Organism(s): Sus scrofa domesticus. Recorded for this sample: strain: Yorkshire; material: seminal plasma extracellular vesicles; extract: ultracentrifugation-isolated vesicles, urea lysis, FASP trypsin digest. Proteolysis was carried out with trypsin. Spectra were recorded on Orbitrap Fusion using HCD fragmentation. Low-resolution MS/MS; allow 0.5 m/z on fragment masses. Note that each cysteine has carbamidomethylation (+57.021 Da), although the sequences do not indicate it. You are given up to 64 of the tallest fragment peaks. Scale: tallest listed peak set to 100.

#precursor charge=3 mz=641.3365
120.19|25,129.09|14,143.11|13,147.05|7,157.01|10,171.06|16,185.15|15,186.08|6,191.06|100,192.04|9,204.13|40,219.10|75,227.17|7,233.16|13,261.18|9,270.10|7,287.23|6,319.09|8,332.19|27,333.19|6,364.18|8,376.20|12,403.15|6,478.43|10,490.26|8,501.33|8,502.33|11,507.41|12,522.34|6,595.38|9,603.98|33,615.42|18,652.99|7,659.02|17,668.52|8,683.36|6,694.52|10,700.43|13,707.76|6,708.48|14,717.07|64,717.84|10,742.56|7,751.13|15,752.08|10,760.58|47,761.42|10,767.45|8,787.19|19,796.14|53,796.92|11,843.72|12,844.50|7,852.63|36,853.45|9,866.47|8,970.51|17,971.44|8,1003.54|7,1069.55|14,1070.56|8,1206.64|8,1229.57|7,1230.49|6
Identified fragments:
ion	m/z
y1+ +K	147.05
y2+ +G	204.13
y3+ +N(deam)	319.09
y4+ +G	376.20
y7+ +PIN	700.43
y9+ +NR	970.51
y10+ +V	1069.55
y11+ +H	1206.64
y11++	603.98
y12++ +E	668.52
y14++ +SP	760.58
y14+++	507.41
y15++ +A	796.14
y16++ +L	852.63
b2+ +AF	219.10
b3+ +L	332.19
b4+ +A	403.15
y1-H2O+	129.09
y7-NH3+	683.36
a2+	191.06
y13+++ or b13+++	478.43
y5+ or b5+	490.26
b13++ or y13++	717.07
immonium F	120.19
y9+ iso1	971.44
y10+ iso1	1070.56
Peptide candidates:
* AFLASPEHVNRPINGN(deam)GK	0.98
PTMs: deamidation on N16 | Mass error: +3.7 ppm